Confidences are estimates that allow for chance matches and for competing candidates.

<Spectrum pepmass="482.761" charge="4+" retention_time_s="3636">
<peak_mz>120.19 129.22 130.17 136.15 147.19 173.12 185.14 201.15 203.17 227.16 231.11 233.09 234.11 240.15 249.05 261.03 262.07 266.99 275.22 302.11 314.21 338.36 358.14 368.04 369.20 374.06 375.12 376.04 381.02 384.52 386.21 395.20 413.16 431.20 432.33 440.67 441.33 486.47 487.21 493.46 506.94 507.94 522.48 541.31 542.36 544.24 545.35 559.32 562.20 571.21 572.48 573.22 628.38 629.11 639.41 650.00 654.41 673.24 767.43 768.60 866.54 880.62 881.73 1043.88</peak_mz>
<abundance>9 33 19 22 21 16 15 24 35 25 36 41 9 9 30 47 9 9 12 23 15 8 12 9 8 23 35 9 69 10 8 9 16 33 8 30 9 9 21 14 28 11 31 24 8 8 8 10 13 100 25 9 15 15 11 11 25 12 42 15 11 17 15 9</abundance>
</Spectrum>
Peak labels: 147.19 y1, 275.22 y2, 541.31 y4, 654.41 y5, 767.43 y6, 880.62 y7, 522.48 y8++, 571.21 y9++, 381.02 y9+++, 628.38 y10++, 231.11 b2, 302.11 b3, 431.20 b4, 544.24 b5, 673.24 b6, 386.21 y3-H2O, 413.16 b4-H2O, 572.48 b10-H2O++, 203.17 a2, 136.15 Y immonium, 432.33 b4 isotope, 542.36 y4 isotope, 768.60 y6 isotope
Suggested sequence: MVAELEDPYILIHEKK
Confidence in the match: very strong
Could also be: none
Modifications: none | Share of listed intensity explained: 48% | Bond coverage: 13 of 15 | Residues whose order the peaks leave open: M1-V2, H13-E14

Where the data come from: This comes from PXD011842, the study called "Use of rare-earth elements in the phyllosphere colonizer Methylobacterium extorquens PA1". The sample derives from Methylorubrum extorquens PA1. Recorded for this sample: strain: PA1; material: bacterial cells. The digest was prepared with trypsin. Spectra from Orbitrap Fusion, fragmentation method HCD. Low-resolution MS/MS; allow 0.5 m/z on fragment masses.